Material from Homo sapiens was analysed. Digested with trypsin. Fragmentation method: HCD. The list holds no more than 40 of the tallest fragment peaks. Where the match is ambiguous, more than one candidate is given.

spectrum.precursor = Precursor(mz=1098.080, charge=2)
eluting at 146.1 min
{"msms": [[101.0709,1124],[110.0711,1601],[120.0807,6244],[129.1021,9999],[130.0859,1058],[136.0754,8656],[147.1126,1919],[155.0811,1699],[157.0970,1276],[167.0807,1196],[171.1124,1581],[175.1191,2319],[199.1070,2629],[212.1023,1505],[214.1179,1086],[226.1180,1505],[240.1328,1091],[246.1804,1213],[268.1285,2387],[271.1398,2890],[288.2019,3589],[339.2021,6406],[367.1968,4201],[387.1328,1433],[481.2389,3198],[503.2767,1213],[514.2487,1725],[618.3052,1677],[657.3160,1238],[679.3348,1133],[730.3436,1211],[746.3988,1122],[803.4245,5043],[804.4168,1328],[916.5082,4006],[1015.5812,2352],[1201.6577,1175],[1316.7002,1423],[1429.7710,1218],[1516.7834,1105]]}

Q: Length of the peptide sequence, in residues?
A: 21 residues.

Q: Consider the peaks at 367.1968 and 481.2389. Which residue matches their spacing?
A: The residue matching the gap of 114.0421 is asparagine (N), residue mass 114.0429.

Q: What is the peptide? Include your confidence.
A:
- (pyro)-QVGVNPTSIDSVVIGKDQEVK, 99%

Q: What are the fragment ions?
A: 101.0709 immonium Q, 129.1021 y1-H2O, 130.0859 y1-NH3, 147.1126 y1, 240.1328 a3, 246.1804 y2, 268.1285 b3, 271.1398 int GVN, 339.2021 a4, 367.1968 b4, 481.2389 b5, 503.2767 y4, 514.2487 int PTSID, 618.3052 y5, 679.3348 b7, 746.3988 y6, 803.4245 y7, 916.5082 y8, 1015.5812 y9, 1316.7002 y12, 1429.7710 y13

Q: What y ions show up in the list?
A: y1, y2, y4, y5, y6, y7, y8, y9, y12 and y13.

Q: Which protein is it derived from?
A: Aprataxin (APTX, Q7Z2E3), residues 74 to 94.